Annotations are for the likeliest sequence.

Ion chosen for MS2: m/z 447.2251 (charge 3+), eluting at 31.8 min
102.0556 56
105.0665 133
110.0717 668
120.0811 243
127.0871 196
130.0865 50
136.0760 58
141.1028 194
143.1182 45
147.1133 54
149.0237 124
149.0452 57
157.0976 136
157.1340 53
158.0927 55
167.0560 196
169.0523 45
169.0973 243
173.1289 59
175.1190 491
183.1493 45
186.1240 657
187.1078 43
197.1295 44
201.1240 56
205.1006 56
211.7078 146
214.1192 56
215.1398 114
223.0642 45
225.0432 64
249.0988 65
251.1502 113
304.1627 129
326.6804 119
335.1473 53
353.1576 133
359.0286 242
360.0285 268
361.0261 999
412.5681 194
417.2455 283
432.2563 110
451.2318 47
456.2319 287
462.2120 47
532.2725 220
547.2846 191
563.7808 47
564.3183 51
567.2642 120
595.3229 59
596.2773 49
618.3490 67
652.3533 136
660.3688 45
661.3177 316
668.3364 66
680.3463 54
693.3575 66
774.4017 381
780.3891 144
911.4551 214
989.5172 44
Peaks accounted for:
  102.0556 immonium E
  110.0717 immonium H
  158.0927 y1-NH3
  175.1190 y1
  186.1240 a2
  214.1192 b2
  304.1627 y2
  335.1473 internal SQH-H2O
  353.1576 internal SQH
  417.2455 y3
  456.2319 y7++
  462.2120 b8++
  532.2725 y4
  563.7808 y9++
  661.3177 y5
  774.4017 y6
  911.4551 y7
Suggested sequence: NVSQHLEDLER (prob. 99%)
Monoisotopic mass: 1338.6528 Da
Mass error: +0.5 ppm
Bonds covered: 8 of 10
Taxon: Homo sapiens
Precursor neutral mass: 1338.653 Da

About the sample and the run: The sample comes from Homo sapiens. Label-free quantitative proteomics of microvessels isolated from human brain samples to measure drug-metabolizing enzymes, transporters and other proteins for use in physiologically based pharmacokinetic models. The samples are individual donor brains. The sample: material: brain microvessels; extract: tryptic peptides (FASP). Proteolytic enzyme: trypsin. The measurements used Q Exactive HF as the mass spectrometer and HCD for fragmentation.